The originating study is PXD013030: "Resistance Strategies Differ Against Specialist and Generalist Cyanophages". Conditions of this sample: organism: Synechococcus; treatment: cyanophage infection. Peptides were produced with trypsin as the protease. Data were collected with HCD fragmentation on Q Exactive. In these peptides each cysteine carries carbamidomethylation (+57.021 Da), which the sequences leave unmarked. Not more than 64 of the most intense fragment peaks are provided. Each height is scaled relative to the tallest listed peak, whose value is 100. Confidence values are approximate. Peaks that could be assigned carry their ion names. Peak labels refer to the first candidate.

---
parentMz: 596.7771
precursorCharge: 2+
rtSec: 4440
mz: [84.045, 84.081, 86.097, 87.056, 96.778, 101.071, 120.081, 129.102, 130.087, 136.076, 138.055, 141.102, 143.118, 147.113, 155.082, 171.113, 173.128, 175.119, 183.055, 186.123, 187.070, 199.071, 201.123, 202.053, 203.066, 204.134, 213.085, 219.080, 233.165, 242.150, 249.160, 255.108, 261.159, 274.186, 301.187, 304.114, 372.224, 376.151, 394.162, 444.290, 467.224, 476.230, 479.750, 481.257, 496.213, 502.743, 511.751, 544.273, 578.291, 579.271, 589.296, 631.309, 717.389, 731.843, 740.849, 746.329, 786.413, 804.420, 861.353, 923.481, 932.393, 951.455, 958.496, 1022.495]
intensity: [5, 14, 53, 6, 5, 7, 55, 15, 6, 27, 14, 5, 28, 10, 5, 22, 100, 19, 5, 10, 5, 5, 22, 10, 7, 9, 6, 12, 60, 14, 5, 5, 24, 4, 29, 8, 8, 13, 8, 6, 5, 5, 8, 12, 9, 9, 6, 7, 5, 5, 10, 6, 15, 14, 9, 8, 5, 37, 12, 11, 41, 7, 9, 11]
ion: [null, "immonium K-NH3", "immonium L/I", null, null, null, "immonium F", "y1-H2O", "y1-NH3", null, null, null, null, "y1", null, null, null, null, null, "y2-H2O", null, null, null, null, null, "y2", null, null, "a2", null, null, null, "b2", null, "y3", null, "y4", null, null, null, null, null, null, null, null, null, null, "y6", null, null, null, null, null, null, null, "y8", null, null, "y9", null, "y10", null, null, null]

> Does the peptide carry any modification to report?
No modifications to list.

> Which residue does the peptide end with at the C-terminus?
Lysine (K)

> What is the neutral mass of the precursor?
The calculation (m/z − 1.00728) × 2 returns 1191.540 Da.

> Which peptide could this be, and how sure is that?
FLADSDGDAPGK
Confidence: 99%
Probable co-eluting peptide: AVAM(+15.99)SGTDGLVR, 2+, precursor 596.80. Ions: b2 (171.113) | y1 (175.119) | b3 (242.150) | y2 (274.186) | y4 (444.290) | y7 (717.389) | y8 (804.420) | y9 (951.455) | y10 (1022.495)